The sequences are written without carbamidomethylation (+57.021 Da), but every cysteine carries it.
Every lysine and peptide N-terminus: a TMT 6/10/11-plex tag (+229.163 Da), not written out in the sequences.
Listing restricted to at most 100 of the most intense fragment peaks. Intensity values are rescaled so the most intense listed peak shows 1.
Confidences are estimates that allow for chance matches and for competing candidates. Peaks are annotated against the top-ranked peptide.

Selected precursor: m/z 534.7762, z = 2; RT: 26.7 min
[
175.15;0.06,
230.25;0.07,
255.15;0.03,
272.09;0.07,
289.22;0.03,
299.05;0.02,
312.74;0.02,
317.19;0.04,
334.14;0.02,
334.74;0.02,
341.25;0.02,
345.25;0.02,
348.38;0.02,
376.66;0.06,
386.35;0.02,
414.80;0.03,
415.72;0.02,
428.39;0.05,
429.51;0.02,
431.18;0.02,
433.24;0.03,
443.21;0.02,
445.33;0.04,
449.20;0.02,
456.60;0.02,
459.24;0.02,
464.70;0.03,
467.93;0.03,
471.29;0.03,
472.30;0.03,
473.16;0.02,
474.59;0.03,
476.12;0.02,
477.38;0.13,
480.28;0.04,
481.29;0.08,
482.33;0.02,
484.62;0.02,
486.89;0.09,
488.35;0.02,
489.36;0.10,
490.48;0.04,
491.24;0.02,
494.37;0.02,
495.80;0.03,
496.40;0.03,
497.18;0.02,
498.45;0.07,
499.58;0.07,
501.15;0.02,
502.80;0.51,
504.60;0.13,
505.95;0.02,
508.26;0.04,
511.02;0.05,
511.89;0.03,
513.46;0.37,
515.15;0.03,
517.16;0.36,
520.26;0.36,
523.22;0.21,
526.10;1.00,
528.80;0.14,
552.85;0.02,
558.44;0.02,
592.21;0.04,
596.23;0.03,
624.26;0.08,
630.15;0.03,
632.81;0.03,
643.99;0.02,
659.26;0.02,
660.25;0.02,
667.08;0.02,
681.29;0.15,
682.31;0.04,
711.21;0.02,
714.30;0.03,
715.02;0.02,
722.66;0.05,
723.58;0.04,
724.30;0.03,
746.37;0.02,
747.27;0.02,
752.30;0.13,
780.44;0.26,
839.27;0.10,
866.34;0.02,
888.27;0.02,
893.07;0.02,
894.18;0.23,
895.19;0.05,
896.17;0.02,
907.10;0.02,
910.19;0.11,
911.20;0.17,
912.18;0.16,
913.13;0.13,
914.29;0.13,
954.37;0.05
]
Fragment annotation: 175.15 = y1; 592.21 = y5; 752.30 = y6; 317.19 = b1; 477.38 = b2; 624.26 = b3; 681.29 = b4; 780.44 = b5; 272.09 = y2-NH3; 459.24 = b2-H2O; 449.20 = a2; 596.23 = a3; 526.10 = precursor-H2O^2+; 682.31 = b4 isotope
Peptide matches:
* SCFGVNR	99%
Mass error: -0.6 ppm; From protein: V-type proton ATPase 116 kDa subunit a 2 (ATP6V0A2, Q9Y487); Observed mass: 1067.538 Da; Order not fixed by the main ion series: none

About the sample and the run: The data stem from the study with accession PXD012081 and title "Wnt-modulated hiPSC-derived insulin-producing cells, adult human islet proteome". Derived from Homo sapiens. Conditions of this sample: run type: fraction series; material: hiPSC-derived pancreatic endocrine cells and adult pancreatic islets (mixed in TMT pool); extract: basic pH reversed-phase peptide fraction. The protease here was trypsin. Instrument used: Orbitrap Fusion. Fragmentation used: CID. Fragment m/z values are accurate only to about 0.5.